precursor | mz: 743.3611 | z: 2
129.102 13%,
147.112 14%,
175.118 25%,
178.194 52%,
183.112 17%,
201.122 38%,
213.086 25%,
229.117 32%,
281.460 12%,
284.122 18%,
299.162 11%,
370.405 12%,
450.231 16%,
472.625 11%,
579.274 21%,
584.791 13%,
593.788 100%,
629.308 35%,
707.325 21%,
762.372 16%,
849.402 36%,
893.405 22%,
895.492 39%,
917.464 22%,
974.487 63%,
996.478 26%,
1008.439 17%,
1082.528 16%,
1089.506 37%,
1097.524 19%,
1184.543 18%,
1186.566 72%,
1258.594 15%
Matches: {"EVAPDGPLQESSTR": "secure"}
Modifications: none
Molecular formula: C61H100N18O25
Mass error: -2.1 ppm
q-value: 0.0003
Taxon: Homo sapiens
Residues whose order the peaks leave open: E1-V2, P7-L8, S11-T13
Assignments:
y1: 175.118
a2: 201.122
internal PD: 213.086
b2: 229.117
internal APD: 284.122
y4: 450.231
y5: 579.274
y11-H2O++: 584.791
y11++: 593.788
y12++: 629.308
y6: 707.325
y8: 917.464
y9: 974.487
y10: 1089.506
y11: 1186.566

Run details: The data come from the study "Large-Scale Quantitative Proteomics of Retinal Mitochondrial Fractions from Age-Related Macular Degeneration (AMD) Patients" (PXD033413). Organism(s): Homo sapiens. Conditions of this sample: material: retinal pigment epithelium, organelle-enriched fraction; clinical group: no AMD (Minnesota Grading System stage 1). Peptides were produced with trypsin as the protease. Analysis was carried out on Orbitrap Fusion Lumos.